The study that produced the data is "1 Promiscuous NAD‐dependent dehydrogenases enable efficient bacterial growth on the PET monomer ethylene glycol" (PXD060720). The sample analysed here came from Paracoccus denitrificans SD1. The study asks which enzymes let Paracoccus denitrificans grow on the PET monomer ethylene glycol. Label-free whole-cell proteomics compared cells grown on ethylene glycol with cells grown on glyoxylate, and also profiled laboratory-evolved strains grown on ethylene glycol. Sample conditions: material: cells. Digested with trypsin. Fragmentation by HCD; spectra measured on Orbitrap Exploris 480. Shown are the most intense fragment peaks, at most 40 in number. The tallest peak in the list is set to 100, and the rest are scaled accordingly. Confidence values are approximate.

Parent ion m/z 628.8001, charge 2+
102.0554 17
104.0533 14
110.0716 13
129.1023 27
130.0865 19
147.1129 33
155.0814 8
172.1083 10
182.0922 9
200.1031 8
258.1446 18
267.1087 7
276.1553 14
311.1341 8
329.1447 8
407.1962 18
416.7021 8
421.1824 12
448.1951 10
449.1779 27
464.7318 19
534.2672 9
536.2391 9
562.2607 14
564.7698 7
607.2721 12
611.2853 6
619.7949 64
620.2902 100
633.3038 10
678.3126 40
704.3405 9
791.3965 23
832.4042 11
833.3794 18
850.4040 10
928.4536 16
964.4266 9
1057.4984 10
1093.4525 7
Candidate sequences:
1) QAEHIAAEMEK (0.99)
Monoisotopic mass: 1255.5867 Da
Error: -0.8 ppm
Matched intensity: 93%
Bonds covered: 10 of 10
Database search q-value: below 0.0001
Precursor neutral mass: 1255.586 Da
Order not shown by the fragments: none
Annotated peaks:
147.1129 → y1
276.1553 → y2
407.1962 → y3
536.2391 → y4
607.2721 → y5
678.3126 → y6
791.3965 → y7
928.4536 → y8
464.7318 → y8++
1057.4984 → y9
564.7698 → y10++
200.1031 → b2
329.1447 → b3
850.4040 → b8
129.1023 → y1-H2O
130.0865 → y1-NH3
258.1446 → y2-H2O
182.0922 → b2-H2O
311.1341 → b3-H2O
448.1951 → b4-H2O
449.1779 → b4-NH3
562.2607 → b5-NH3
633.3038 → b6-NH3
704.3405 → b7-NH3
833.3794 → b8-NH3
416.7021 → b8-H2O++
964.4266 → b9-NH3
1093.4525 → b10-NH3
172.1083 → a2
619.7949 → p-H2O++
620.2902 → p-NH3++
267.1087 → int. EH
102.0554 → imm. E
104.0533 → imm. M
110.0716 → imm. H